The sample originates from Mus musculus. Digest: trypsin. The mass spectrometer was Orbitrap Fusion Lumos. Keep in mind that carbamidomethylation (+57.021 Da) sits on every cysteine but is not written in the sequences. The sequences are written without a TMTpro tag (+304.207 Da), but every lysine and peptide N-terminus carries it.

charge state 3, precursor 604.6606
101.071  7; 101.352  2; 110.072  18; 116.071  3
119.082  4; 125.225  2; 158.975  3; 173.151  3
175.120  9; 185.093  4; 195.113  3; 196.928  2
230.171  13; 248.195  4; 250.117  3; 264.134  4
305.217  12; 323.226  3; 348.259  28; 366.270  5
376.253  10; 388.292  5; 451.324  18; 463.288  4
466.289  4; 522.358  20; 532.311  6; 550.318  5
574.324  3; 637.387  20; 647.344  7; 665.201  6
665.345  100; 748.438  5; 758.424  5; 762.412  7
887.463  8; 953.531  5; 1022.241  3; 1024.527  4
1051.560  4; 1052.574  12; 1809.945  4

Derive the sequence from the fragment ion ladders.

The 3+ precursor ion, m/z 604.6606, has neutral mass 1810.960 Da.

y ladder from the C-terminus, baseline water + proton = 19.018:
y1 451.324: +432.306 = K(+304.21)
y2 522.358: +71.034 = A
y3 637.387: +115.029 = D
y? 953.531: +316.144 = a gap (could be C(+57.02) + R, in either order)
From the last y ion up to MH+: 858.44 = a stretch that the mass alone does not identify

b series | from N-terminus | start H+ (1.007):
b1 376.253: +375.246 = A with the terminal +304.21
b2 463.288: +87.035 = S
b3 550.318: +87.030 = S
b4 665.345: +115.027 = D

Between the cleavages of b 665.345 and y 953.531, by the precursor mass: 194.10 = a gap (could be G + H, or P + P, in either order)

Sequence with mass gaps: ASSD<194.10><316.144>DAK.

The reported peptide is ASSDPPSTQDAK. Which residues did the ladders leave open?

PP accounts for the 194.10 gap (calc. 194.106).
STQ accounts for the 316.144 gap (calc. 316.138).
The whole peptide comes to 1810.956 Da, against 1810.960 measured.

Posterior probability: 99%
Peak identities: y1 +K (451.324), y2 +A (522.358), y3 +D (637.387), y6 +STQ (953.531), y8++ +PP (574.324), b1 +A (376.253), b2 +S (463.288), b3 +S (550.318), b4 +D (665.345), b3-H2O (532.311), b4-H2O (647.344), a1 (348.259), int. PS (185.093), int. PP (195.113), Imm-Q (101.071), whole tag (305.217)